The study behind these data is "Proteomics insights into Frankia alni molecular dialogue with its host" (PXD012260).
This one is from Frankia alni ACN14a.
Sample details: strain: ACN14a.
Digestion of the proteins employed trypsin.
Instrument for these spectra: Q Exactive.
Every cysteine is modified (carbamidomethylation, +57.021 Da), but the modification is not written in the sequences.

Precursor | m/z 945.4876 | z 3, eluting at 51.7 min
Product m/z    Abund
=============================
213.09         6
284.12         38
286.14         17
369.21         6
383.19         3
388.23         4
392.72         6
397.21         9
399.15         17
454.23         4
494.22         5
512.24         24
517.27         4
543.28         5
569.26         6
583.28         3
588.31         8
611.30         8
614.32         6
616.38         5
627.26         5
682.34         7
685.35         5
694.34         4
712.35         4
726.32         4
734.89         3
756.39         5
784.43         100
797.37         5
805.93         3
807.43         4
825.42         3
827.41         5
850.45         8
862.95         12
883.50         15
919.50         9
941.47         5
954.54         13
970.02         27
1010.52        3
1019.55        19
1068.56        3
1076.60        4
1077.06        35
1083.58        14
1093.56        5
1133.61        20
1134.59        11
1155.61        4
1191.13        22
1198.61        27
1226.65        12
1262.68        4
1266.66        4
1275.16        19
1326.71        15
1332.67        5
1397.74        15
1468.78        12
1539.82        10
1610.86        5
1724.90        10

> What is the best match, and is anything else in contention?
{"VADPADLDVTINAAAAKDEAVPVAENVR": "near certain, 99%"}

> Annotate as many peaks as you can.
y3 at 388.23, y4 at 517.27, y5 at 588.31, y7 at 784.43, y7++ at 392.72, y8 at 883.50, y9 at 954.54, y10 at 1083.58, y11 at 1198.61, y12 at 1326.71, y13 at 1397.74, y14 at 1468.78, y14++ at 734.89, y15 at 1539.82, y16 at 1610.86, y16++ at 805.93, y17 at 1724.90, y17++ at 862.95, y18++ at 919.50, y19++ at 970.02, y20++ at 1019.55, y21++ at 1077.06, y22++ at 1133.61, y23++ at 1191.13, y24++ at 1226.65, y25++ at 1275.16, y25+++ at 850.45, y26++ at 1332.67, b3 at 286.14, b4 at 383.19, b5 at 454.23, b6 at 569.26, b7 at 682.34, b8 at 797.37, y21-NH3++ at 1068.56, y25-NH3++ at 1266.66, internal-DP at 213.09, internal-ADP at 284.12, internal-PADL at 397.21, internal-DPAD at 399.15, internal-PADLD at 512.24, internal-PADLDV at 611.30